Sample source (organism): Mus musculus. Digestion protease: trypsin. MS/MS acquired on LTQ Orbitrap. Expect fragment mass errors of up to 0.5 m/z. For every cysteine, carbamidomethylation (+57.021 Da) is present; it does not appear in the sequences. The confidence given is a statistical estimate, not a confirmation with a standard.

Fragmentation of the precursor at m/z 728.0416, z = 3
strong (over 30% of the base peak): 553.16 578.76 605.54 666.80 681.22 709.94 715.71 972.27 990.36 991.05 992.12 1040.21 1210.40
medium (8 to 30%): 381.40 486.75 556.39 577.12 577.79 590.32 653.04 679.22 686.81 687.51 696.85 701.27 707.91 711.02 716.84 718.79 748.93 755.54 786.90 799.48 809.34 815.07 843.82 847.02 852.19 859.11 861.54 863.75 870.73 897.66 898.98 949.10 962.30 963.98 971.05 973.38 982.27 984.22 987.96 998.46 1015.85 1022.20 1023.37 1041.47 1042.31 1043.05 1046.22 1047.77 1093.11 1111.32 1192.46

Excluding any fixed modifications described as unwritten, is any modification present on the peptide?
Yes, namely a heavy SILAC label on K19.

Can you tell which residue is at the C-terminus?
Residue: lysine (K).

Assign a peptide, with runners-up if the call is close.
VSVLDYLSYAVYQQGDLDK[Label:13C(6)]
Posterior probability: 99%
Other possibilities: n/a

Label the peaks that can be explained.
972.27  y8+
1210.40  b11+
605.54  b11++
553.16  y5+
681.22  y6+
1040.21  b9+
1111.32  b10+
809.34  y7+
556.39  b10++
696.85  y12++
486.75  y8++
998.46  y17++
653.04  y11++
843.82  b15++
949.10  y16++ or b17-H2O++
973.38  y8+ M+1

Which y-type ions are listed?
y5, y6, y7, y8, y11, y12 and y17.

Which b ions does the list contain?
b9, b10, b11 and b15.